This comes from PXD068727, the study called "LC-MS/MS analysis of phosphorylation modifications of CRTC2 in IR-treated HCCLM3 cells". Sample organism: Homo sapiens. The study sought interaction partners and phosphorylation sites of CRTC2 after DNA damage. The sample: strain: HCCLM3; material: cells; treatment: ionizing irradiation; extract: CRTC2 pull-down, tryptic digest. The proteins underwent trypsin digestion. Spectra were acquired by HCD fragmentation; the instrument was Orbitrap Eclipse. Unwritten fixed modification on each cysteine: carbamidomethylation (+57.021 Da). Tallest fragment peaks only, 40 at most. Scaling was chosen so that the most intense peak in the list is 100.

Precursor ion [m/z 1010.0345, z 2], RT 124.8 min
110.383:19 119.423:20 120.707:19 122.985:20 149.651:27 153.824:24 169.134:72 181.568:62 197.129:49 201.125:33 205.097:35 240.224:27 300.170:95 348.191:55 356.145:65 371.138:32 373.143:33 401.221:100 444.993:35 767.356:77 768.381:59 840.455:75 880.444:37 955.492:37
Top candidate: IWIPEEPSQVPAALSPVW
How sure: 0.90
Formula: C97H143N21O26
Precursor mass error: +1.6 ppm
Matched intensity: 39%
From protein: Brefeldin A-inhibited guanine nucleotide-exchange protein 2 (ARFGEF2, Q9Y6D5)
Organism: Homo sapiens
Residues whose order the peaks leave open: I1-W2, I3-E6, P7-V10, P11-S15, P16-V17
Labelled peaks:
205.10 y1
300.17 b2
356.15 internal PEE
401.22 y3
768.38 b6
840.46 y8